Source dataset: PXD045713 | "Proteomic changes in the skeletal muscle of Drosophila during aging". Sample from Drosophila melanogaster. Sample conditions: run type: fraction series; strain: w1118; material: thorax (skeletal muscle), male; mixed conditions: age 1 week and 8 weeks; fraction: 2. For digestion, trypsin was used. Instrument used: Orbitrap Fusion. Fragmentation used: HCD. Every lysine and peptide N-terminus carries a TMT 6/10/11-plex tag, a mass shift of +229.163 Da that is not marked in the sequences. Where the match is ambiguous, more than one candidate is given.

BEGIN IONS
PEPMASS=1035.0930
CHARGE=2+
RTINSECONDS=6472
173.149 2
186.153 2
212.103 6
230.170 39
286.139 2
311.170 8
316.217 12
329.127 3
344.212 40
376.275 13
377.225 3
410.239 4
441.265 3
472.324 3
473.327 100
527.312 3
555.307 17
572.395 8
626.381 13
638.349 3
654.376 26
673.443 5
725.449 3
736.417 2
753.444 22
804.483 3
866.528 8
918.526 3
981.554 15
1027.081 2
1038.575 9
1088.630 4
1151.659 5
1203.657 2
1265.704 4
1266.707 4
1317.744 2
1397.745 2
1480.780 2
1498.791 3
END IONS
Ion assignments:
473.33: y2
344.21: b1
230.17: cleaved tag
654.38: b4
753.44: b5
555.31: b3
981.55: b7
376.28: y1
626.38: a4
316.22: a1
1038.58: b8
866.53: b6
311.17: int(PNV)
572.40: y3
212.10: int(PN)
673.44: y4
1151.66: b9
1088.63: y8
410.24: int(PNVV)
1266.71: b10 M+1
1265.70: b10
441.27: b2
804.48: y5
527.31: a3
918.53: y6
638.35: int(PNVVLD)
725.45: a5
1203.66: y9
286.14: int(LDG)
736.42: b5-NH3
Peptide: NPNVVLDGLNMTVPK, 0.99
Calculated monoisotopic mass: 2068.1756 Da
Bond coverage: 14 of 14
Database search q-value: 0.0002
From protein: Oskyddad, isoform A (osy, Q86P18)
Residues: 62-76
Order taken from the database: none